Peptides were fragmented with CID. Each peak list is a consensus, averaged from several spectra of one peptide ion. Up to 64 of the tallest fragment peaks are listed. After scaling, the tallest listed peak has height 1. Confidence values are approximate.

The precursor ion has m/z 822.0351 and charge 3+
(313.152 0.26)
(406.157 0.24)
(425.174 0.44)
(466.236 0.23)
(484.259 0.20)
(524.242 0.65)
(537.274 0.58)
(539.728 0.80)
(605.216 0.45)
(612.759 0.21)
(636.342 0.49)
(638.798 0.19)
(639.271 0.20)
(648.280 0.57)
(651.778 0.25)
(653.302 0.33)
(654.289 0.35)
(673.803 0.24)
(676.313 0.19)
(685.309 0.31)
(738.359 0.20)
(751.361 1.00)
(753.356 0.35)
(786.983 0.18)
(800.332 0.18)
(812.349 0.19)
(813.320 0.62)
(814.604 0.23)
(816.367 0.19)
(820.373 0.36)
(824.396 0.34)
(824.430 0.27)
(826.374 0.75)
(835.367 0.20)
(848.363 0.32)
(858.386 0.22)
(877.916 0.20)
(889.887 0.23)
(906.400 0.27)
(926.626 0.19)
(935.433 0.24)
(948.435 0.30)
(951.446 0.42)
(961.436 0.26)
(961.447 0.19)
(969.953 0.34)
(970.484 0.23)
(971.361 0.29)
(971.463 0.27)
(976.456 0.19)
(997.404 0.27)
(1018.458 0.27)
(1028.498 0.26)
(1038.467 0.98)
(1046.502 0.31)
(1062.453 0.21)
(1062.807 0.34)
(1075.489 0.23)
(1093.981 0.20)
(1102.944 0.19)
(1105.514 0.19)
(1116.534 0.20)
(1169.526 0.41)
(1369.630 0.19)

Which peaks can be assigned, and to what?
425.174  b_3
466.236  y_3
524.242  b_4
537.274  y_4
636.342  y_5
653.302  b_5
676.313  y_12-NH3 2+
751.361  y_6
813.320  b_6
816.367  precursor-NH3 3+
826.374  y_15 2+
906.400  y_16 2+
951.446  y_8
997.404  b_8
1038.467  y_9
1169.526  y_10

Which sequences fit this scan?
NFYVEC[Carbamidomethyl]PSVQAMSEADVAQYR (confident, 99%)

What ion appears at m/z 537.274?
m/z 537.274 represents y_4, namely the last 4 residues (AQYR), charge 1+.

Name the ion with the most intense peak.
Identity of m/z 751.361: y_6 - the last 6 residues (DVAQYR), charge 1+.